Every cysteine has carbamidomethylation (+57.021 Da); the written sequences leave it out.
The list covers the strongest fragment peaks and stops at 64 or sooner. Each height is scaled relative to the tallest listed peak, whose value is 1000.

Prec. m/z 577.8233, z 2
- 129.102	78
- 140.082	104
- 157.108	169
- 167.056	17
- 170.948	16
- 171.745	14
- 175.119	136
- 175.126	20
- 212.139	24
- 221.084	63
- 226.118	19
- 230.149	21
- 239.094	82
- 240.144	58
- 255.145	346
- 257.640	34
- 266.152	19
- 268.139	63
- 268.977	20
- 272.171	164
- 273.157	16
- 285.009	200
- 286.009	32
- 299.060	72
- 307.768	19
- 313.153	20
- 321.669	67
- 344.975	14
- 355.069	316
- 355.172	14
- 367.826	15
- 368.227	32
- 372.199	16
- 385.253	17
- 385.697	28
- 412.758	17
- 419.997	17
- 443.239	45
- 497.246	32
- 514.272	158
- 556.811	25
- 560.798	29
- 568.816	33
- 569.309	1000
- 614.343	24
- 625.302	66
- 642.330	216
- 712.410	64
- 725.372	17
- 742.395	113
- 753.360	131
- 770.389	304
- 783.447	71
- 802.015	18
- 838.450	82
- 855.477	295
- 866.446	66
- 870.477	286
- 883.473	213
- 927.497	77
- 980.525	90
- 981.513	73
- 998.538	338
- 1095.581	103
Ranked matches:
  RQSAAQQLPR	confident
Modified residues: none; Precursor mass error: +0.4 ppm; Share of listed intensity explained: 74%; Precursor neutral mass: 1153.632 Da; Residues the ladder does not order: none
Peak annotations:
- 129.102	78 = ?
- 140.082	104 = ?
- 157.108	169 = y(1)-H2O
- 167.056	17 = ?
- 170.948	16 = ?
- 171.745	14 = ?
- 175.119	136 = y(1)
- 175.126	20 = ?
- 212.139	24 = ?
- 221.084	63 = ?
- 226.118	19 = ?
- 230.149	21 = ?
- 239.094	82 = ?
- 240.144	58 = ?
- 255.145	346 = y(2)-NH3
- 257.640	34 = b(5)²⁺
- 266.152	19 = ?
- 268.139	63 = b(2)-NH3
- 268.977	20 = ?
- 272.171	164 = y(2)
- 273.157	16 = ?
- 285.009	200 = ?
- 286.009	32 = ?
- 299.060	72 = ?
- 307.768	19 = ?
- 313.153	20 = b(6)-NH3²⁺
- 321.669	67 = b(6)²⁺
- 344.975	14 = ?
- 355.069	316 = ?
- 355.172	14 = b(3)-NH3
- 367.826	15 = ?
- 368.227	32 = y(3)-NH3
- 372.199	16 = b(3)
- 385.253	17 = y(3)
- 385.697	28 = b(7)²⁺
- 412.758	17 = ?
- 419.997	17 = ?
- 443.239	45 = b(4)
- 497.246	32 = b(5)-NH3
- 514.272	158 = b(5)
- 556.811	25 = ?
- 560.798	29 = ?
- 568.816	33 = p-H2O²⁺
- 569.309	1000 = p-NH3²⁺
- 614.343	24 = ?
- 625.302	66 = b(6)-NH3
- 642.330	216 = b(6)
- 712.410	64 = y(6)
- 725.372	17 = ?
- 742.395	113 = a(7)
- 753.360	131 = b(7)-NH3
- 770.389	304 = b(7)
- 783.447	71 = y(7)
- 802.015	18 = ?
- 838.450	82 = ?
- 855.477	295 = a(8)
- 866.446	66 = b(8)-NH3
- 870.477	286 = y(8)
- 883.473	213 = b(8)
- 927.497	77 = ?
- 980.525	90 = b(9)
- 981.513	73 = y(9)-NH3
- 998.538	338 = y(9)
- 1095.581	103 = ?

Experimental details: Proteolysis was carried out with trypsin. The instrument used was Orbitrap Fusion.